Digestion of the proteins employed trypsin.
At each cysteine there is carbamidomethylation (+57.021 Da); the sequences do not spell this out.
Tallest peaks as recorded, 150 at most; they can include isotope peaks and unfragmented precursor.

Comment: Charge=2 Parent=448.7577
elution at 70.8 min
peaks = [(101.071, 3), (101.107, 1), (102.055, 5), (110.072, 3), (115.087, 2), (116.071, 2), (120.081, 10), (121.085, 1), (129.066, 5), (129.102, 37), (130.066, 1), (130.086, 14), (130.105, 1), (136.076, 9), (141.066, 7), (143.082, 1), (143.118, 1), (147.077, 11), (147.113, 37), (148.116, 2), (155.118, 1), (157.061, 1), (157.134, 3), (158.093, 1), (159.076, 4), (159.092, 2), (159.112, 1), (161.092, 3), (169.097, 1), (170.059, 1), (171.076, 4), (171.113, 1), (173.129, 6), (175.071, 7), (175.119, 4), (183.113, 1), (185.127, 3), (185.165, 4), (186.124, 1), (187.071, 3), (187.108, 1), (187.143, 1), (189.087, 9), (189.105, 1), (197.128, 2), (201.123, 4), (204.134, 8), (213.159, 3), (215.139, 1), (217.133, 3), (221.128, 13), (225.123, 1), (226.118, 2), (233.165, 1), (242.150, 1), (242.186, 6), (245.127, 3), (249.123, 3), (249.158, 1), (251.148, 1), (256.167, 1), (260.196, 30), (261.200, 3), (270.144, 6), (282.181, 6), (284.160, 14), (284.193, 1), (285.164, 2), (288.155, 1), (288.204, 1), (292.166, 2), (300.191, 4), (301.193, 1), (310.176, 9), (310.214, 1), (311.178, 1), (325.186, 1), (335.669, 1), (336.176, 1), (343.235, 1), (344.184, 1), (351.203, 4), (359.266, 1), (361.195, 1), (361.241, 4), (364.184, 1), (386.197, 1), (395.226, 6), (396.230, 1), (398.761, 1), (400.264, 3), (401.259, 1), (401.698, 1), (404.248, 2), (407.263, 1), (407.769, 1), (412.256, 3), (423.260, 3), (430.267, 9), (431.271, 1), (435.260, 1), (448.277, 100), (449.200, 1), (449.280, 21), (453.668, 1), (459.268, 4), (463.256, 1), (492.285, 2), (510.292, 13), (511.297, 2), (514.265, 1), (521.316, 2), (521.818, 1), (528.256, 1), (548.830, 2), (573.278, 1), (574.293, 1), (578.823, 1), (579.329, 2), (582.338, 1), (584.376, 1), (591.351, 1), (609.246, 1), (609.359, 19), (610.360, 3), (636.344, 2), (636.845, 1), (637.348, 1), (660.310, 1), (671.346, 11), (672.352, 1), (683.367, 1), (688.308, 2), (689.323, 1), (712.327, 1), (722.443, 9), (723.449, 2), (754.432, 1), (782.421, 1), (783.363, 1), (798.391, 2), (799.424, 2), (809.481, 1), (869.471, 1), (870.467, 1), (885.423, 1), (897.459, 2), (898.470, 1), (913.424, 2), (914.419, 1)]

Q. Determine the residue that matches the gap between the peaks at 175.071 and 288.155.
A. The gap is 113.084, which matches leucine or isoleucine (L/I), residue mass 113.084.

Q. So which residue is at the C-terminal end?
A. That is lysine (K).

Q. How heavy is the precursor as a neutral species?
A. 895.501 Da; that is (m/z − 1.00728) times 2.

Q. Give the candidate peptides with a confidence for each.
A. SSIVSLYK - firm

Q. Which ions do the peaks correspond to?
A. 147.113 (y1) | 129.102 (y1-H2O) | 609.359 (y5) | 130.086 (y1-NH3) | 510.292 (y4) | 147.077 (a2) | 722.443 (y6) | 310.176 (y2) | 136.076 (Imm-Y) | 175.071 (b2) | 282.181 (SIV-H2O internal) | 270.144 (b3-H2O) | 300.191 (SIV internal) | 610.360 (y5 iso1) | 423.260 (y3) | 292.166 (y2-H2O) | 492.285 (y4-H2O) | 723.449 (y6 iso1) | 511.297 (y4 iso1) | 148.116 (y1 iso1) | 809.481 (y7) | 311.178 (y2 iso1) | 130.105 (y1-H2O iso1) | 463.256 (VSLY internal) | 591.351 (y5-H2O) | 364.184 (SLY internal) | 157.061 (b2-H2O) | 288.155 (b3) | 101.107 (Imm-K) | 301.193 (SIV internal iso1)